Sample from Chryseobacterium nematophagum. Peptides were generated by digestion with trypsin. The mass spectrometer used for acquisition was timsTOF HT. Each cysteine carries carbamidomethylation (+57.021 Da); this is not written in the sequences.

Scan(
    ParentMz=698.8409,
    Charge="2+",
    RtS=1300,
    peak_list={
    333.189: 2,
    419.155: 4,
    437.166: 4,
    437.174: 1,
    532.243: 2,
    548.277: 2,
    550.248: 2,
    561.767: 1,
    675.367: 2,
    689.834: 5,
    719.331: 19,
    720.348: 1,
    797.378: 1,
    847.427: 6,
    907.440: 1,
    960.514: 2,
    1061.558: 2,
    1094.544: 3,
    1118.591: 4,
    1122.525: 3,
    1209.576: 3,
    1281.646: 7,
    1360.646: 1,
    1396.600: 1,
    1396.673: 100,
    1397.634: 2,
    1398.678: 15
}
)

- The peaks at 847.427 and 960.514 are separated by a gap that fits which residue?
  Delta = 113.087; match: leucine or isoleucine (L/I) (residue mass 113.084).

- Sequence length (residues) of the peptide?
  The peptide has 13 residues.

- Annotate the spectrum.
  333.189 (y3), 719.331 (y7), 847.427 (y8), 960.514 (y9), 1061.558 (y10), 1118.591 (y11), 1281.646 (y12), 437.166 (b4), 550.248 (b5), 419.155 (b4-H2O), 532.243 (b5-H2O), 689.834 (precursor-H2O^2), 1396.673 (precursor)

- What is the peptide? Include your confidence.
  DYGTIKPSSDGTR (99%)

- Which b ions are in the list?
  b4 and b5.